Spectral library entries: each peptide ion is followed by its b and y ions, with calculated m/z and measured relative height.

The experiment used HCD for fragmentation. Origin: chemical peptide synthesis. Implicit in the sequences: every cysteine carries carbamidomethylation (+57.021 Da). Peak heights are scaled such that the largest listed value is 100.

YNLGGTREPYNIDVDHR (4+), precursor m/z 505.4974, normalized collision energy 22
156.593 / 2% [y2++]
263.640 / 4% [y4++]
278.114 / 40% [b2]
312.178 / 5% [y2]
321.154 / 3% [y5++]
377.696 / 4% [y6++]
391.198 / 7% [b3]
427.205 / 6% [y3]
434.717 / 3% [y7++]
494.746 / 6% [b9++]
524.590 / 11% [y13+++]
526.273 / 6% [y4]
543.597 / 60% [y14+++]
564.775 / 3% [y9++]
576.278 / 3% [b10++]
581.292 / 100% [y15+++]
619.306 / 28% [y16+++]
633.299 / 10% [b11++]
641.300 / 22% [y5]
747.355 / 4% [b13++]
754.384 / 4% [y6]
814.892 / 11% [y14++]
868.427 / 1% [y7]
988.485 / 3% [b9]

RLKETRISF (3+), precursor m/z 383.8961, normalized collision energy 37
166.086 / 88% [y1]
199.647 / 2% [b3++]
253.118 / 22% [y2]
264.169 / 19% [b4++]
270.192 / 74% [b2]
314.692 / 2% [b5++]
366.202 / 2% [y3]
392.743 / 100% [b6++]
398.287 / 51% [b3]
449.285 / 10% [b7++]
492.801 / 11% [b8++]
497.290 / 1% [y8++]
522.303 / 19% [y4]
527.330 / 17% [b4]
623.351 / 76% [y5]
628.378 / 15% [b5]
752.394 / 37% [y6]
784.479 / 2% [b6]
897.563 / 1% [b7]

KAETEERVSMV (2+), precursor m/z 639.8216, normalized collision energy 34
118.086 / 8% [y1]
200.139 / 19% [b2]
249.127 / 10% [y2]
329.182 / 12% [b3]
336.159 / 1% [y3]
422.712 / 10% [b7++]
430.230 / 3% [b4]
472.246 / 4% [b8++]
515.762 / 18% [b9++]
559.272 / 5% [b5]
581.282 / 18% [b10++]
591.328 / 14% [y5]
688.315 / 3% [b6]
720.371 / 29% [y6]
844.416 / 3% [b7]
849.413 / 23% [y7]
943.484 / 3% [b8]
950.461 / 55% [y8]
1030.516 / 5% [b9]
1079.504 / 75% [y9]
1150.541 / 100% [y10]
1161.557 / 4% [b10]

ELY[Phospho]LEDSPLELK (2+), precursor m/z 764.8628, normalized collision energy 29
147.113 / 17% [y1]
243.134 / 19% [b2]
260.197 / 30% [y2]
389.239 / 14% [y3]
486.164 / 18% [b3]
502.324 / 5% [y4]
522.285 / 2% [y9++]
599.248 / 5% [b4]
599.376 / 58% [y5]
686.408 / 58% [y6]
700.341 / 11% [y11++]
801.435 / 90% [y7]
843.317 / 1% [b6]
930.478 / 100% [y8]
1027.402 / 2% [b8]
1043.562 / 73% [y9]
1140.486 / 4% [b9]
1286.592 / 43% [y10]

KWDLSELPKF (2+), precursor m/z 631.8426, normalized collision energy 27
166.086 / 10% [y1]
294.181 / 17% [y2]
315.182 / 7% [b2]
391.234 / 77% [y3]
430.208 / 11% [b3]
436.729 / 2% [b7++]
485.256 / 2% [b8++]
504.318 / 12% [y4]
543.293 / 7% [b4]
549.303 / 5% [b9++]
567.795 / 2% [y9++]
630.325 / 3% [b5]
633.361 / 4% [y5]
720.393 / 12% [y6]
759.367 / 23% [b6]
833.477 / 14% [y7]
872.451 / 100% [b7]
948.504 / 41% [y8]
969.504 / 8% [b8]
1097.599 / 4% [b9]
1134.583 / 49% [y9]

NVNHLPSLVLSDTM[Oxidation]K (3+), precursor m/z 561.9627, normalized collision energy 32
147.113 / 11% [y1]
214.119 / 5% [b2]
294.148 / 12% [y2]
299.131 / 1% [y5++]
338.182 / 3% [b6++]
355.673 / 10% [y6++]
381.698 / 7% [b7++]
395.196 / 23% [y3]
438.240 / 7% [b8++]
465.220 / 21% [b4]
487.775 / 2% [b9++]
510.223 / 18% [y4]
578.305 / 80% [b5]
597.255 / 100% [y5]
675.357 / 3% [b6]
710.339 / 90% [y6]
735.885 / 2% [y13++]
762.389 / 35% [b7]
785.419 / 2% [y14++]
809.407 / 22% [y7]
875.473 / 69% [b8]
922.491 / 2% [y8]
974.542 / 29% [b9]
1009.523 / 2% [y9]
1087.626 / 2% [b10]

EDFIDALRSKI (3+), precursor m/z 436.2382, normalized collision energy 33
132.102 / 13% [y1]
245.077 / 10% [b2]
308.711 / 4% [y5++]
344.229 / 32% [y6++]
347.229 / 2% [y3]
401.743 / 93% [y7++]
458.285 / 52% [y8++]
503.330 / 13% [y4]
531.819 / 9% [y9++]
589.332 / 4% [y10++]
616.414 / 23% [y5]
687.451 / 36% [y6]
802.478 / 100% [y7]
915.562 / 13% [y8]

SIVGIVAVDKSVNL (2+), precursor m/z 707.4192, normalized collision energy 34
132.102 / 7% [y1]
201.123 / 100% [b2]
246.145 / 23% [y2]
300.192 / 19% [b3]
345.213 / 2% [y3]
357.213 / 77% [b4]
432.245 / 2% [y4]
470.297 / 19% [b5]
560.340 / 16% [y5]
569.366 / 5% [b6]
675.367 / 28% [y6]
774.436 / 25% [y7]
845.473 / 40% [y8]
854.498 / 1% [b9]
944.541 / 37% [y9]
1057.625 / 5% [y10]
1069.625 / 8% [b11]
1114.647 / 18% [y11]
1168.694 / 2% [b12]
1213.715 / 7% [y12]

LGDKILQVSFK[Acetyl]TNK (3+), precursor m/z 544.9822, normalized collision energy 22
171.113 / 3% [b2]
261.156 / 3% [y2]
340.192 / 9% [y5++]
362.203 / 9% [y3]
383.708 / 33% [y6++]
384.734 / 56% [b7++]
414.235 / 2% [b4]
433.243 / 13% [y7++]
434.269 / 37% [b8++]
477.785 / 22% [b9++]
497.272 / 6% [y8++]
527.319 / 9% [b5]
532.309 / 21% [y4]
636.372 / 2% [b11++]
640.403 / 13% [b6]
674.403 / 2% [y11++]
679.377 / 44% [y5]
731.917 / 18% [y12++]
760.428 / 67% [y13++]
766.409 / 100% [y6]
768.461 / 59% [b7]
865.478 / 38% [y7]
867.530 / 24% [b8]
954.562 / 5% [b9]
993.536 / 2% [y8]

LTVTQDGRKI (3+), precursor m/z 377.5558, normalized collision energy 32
132.102 / 7% [y1]
215.139 / 11% [b2]
237.163 / 5% [y4++]
260.197 / 5% [y2]
294.677 / 1% [y5++]
358.706 / 6% [y6++]
409.230 / 45% [y7++]
416.298 / 2% [y3]
458.764 / 7% [y8++]
473.319 / 57% [y4]
500.283 / 4% [b9++]
509.288 / 5% [y9++]
588.346 / 76% [y5]
716.405 / 52% [y6]
817.453 / 100% [y7]
916.521 / 2% [y8]

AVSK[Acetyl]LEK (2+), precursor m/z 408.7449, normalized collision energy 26
147.113 / 4% [y1]
171.113 / 17% [b2]
258.145 / 9% [b3]
276.155 / 3% [y2]
323.692 / 3% [y5++]
373.226 / 4% [y6++]
389.239 / 7% [y3]
559.345 / 4% [y4]
646.377 / 100% [y5]
745.445 / 6% [y6]

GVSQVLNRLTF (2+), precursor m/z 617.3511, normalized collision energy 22
157.097 / 13% [b2]
166.086 / 77% [y1]
244.129 / 5% [b3]
267.134 / 78% [y2]
372.188 / 10% [b4]
380.218 / 7% [y3]
427.746 / 29% [b8++]
471.256 / 26% [b5]
484.288 / 15% [b9++]
495.790 / 5% [y8++]
534.812 / 100% [b10++]
536.319 / 10% [y4]
539.306 / 36% [y9++]
584.340 / 15% [b6]
650.362 / 37% [y5]
763.446 / 78% [y6]
854.484 / 12% [b8]
862.515 / 45% [y7]
967.568 / 75% [b9]
990.573 / 7% [y8]
1077.605 / 21% [y9]

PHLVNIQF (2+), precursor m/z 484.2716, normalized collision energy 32
166.086 / 61% [y1]
235.119 / 52% [b2]
281.161 / 9% [b5++]
294.145 / 7% [y2]
348.203 / 20% [b3]
447.271 / 16% [b4]
561.314 / 100% [b5]
674.398 / 34% [b6]
802.457 / 6% [b7]